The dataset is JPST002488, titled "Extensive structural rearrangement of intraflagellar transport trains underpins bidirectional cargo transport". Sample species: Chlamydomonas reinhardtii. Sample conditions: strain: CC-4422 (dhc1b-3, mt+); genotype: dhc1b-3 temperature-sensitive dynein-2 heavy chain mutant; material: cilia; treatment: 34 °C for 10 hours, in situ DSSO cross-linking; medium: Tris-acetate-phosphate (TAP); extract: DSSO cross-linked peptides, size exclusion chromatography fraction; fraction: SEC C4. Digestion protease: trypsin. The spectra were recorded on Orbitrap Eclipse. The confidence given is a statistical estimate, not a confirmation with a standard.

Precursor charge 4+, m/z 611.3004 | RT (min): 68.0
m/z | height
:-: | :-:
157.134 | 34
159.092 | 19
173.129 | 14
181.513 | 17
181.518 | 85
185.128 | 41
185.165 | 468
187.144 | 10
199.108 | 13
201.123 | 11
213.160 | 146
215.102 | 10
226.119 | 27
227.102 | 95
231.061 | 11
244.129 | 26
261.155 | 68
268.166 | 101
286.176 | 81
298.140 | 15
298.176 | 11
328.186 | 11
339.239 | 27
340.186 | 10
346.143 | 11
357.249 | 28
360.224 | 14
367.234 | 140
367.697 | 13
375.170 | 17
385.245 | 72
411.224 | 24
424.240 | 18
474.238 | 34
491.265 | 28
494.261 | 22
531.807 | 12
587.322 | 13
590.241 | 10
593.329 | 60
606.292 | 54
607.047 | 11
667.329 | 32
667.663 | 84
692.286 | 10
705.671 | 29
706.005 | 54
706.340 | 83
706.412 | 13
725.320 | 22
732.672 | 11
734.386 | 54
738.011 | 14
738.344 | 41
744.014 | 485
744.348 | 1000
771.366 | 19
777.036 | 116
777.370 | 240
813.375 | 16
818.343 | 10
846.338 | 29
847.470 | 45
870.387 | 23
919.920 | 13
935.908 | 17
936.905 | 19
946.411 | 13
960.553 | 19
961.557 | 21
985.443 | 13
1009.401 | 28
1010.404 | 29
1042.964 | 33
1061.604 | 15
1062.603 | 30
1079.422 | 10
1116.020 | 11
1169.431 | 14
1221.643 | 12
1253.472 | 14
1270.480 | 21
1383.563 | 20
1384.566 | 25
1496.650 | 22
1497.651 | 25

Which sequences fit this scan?
LVDDGDRTWYC[Carbamidomethyl]TLLKDMVNK
Confidence in the match: confident

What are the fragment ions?
159.09 is imm W | 185.17 is a2 | 213.16 is b2 | 215.10 is internal VD | 231.06 is internal DD | 244.13 is y2-NH3 | 261.16 is y2 | 328.19 is b3 | 346.14 is internal DMV | 360.22 is y3 | 367.70 is y6^2 | 375.17 is internal C[Carbamidomethyl]TL | 424.24 is y7^2 | 474.24 is y4-NH3 | 491.27 is y4 | 606.29 is y5 | 607.05 is prec-NH3^4 | 667.33 is y16^3 | 705.67 is y17^3 | 706.01 is y17^3 M+1 | 706.34 is y17^3 M+2 | 734.39 is y6 | 744.01 is y18^3 | 744.35 is y18^3 M+1 | 771.37 is b7 | 777.04 is y19^3 | 777.37 is y19^3 M+1 | 847.47 is y7 | 960.55 is y8 | 961.56 is y8 M+1 | 1061.60 is y9 | 1221.64 is y10

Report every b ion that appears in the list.
b2, b3 and b7.

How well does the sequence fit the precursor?
The theoretical m/z is 611.3003, which gives an error of +0.2 ppm.